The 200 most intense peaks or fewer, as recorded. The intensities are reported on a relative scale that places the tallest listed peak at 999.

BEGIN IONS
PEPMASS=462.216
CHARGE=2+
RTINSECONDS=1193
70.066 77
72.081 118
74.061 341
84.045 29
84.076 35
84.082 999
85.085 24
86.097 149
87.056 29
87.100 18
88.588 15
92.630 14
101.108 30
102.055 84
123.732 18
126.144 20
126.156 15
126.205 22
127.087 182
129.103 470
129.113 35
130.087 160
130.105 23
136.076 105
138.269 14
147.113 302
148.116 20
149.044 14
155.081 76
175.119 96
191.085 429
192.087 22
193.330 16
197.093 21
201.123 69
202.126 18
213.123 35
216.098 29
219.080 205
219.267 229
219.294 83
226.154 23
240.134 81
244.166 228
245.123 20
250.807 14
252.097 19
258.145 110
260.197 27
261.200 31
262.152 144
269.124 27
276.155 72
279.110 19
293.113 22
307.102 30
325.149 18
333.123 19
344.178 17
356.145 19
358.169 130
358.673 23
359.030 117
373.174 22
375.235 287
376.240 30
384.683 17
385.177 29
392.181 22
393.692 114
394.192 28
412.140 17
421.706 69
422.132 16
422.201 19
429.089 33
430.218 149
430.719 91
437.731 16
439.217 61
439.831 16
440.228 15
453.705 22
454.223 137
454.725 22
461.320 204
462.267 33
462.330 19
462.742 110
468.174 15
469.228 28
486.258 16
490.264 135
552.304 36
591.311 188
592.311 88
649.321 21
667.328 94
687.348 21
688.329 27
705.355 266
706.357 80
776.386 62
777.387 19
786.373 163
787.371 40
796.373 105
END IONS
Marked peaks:
74.061  Imm-T
86.097  Imm-L/I
87.056  Imm-N
87.100  Imm-L/I M+1
129.113  Imm-R
155.081  b(2)-CH4SO
175.119  y(1)
191.085  a(2)
192.087  a(2) M+1
219.080  b(2)
245.123  y(2)-NH3
262.152  y(2)
269.124  b(3)-CH4SO
333.123  b(3)
344.178  y(6)-H2O^2+
375.235  y(3)
376.240  y(3) M+1
430.218  parent-CH4SO^2+
430.719  parent-CH4SO^2+ M+1
453.705  parent-NH3^2+
490.264  y(4)
591.311  y(5)
592.311  y(5) M+1
687.348  y(6)-H2O
688.329  y(6)-NH3
705.355  y(6)
706.357  y(6) M+1
776.386  y(7)
777.387  y(7) M+1
Peptide: M(ox)ANTDLSR [firm]
Theoretical neutral mass: 922.4178 Da | Bond coverage: 7 of 7 | Taxon: Drosophila melanogaster | Neutral mass: 922.417 Da | Stretches of unproven order: none

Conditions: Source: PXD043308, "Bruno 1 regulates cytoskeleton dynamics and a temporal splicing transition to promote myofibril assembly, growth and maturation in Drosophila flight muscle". Taxon: Drosophila melanogaster. Recorded for this sample: material: flight muscle. Proteolytic enzyme: trypsin. Mass spectrometer Q Exactive HF, fragmentation HCD.